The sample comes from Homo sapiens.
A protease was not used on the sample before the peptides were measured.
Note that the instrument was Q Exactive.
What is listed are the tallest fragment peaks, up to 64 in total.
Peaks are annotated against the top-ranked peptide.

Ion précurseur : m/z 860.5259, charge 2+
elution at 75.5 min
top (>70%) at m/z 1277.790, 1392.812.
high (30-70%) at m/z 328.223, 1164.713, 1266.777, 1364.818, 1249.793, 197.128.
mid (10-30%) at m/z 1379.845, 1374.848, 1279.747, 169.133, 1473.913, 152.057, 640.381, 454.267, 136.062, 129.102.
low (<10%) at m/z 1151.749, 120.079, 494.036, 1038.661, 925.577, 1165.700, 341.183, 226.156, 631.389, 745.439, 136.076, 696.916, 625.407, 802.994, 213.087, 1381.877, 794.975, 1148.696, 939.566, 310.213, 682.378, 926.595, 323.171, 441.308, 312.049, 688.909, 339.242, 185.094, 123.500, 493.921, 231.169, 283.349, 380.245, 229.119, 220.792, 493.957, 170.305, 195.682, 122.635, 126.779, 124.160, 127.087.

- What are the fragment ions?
  169.13: PV-CO internal, 185.09: a2, 197.13: PV internal, 213.09: b2, 226.16: PK internal, 229.12: ID internal, 231.17: y2, 310.21: y3-H2O, 323.17: b3-H2O, 328.22: y3, 341.18: b3, 441.31: y4, 454.27: b4, 640.38: b11^2, 682.38: b6, 696.92: b12^2, 745.44: b13^2, 794.98: b14^2, 802.99: y14^2, 925.58: y8, 1038.66: y9, 1151.75: y10, 1165.70: b10, 1266.78: y11, 1279.75: b11, 1364.82: a12, 1379.85: y12, 1392.81: b12

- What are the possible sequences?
  DPKIDLIRTLNIPVL
Match confidence: high

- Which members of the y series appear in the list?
  y2, y3, y4, y8, y9, y10, y11, y12 and y14.

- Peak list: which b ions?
  b2, b3, b4, b6, b10, b11, b12, b13 and b14.

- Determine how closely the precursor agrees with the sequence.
  Calc. m/z 860.5220, error +4.5 ppm.

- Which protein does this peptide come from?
  Lysosome membrane protein 2 (SCARB2, Q14108), residues 127 to 141.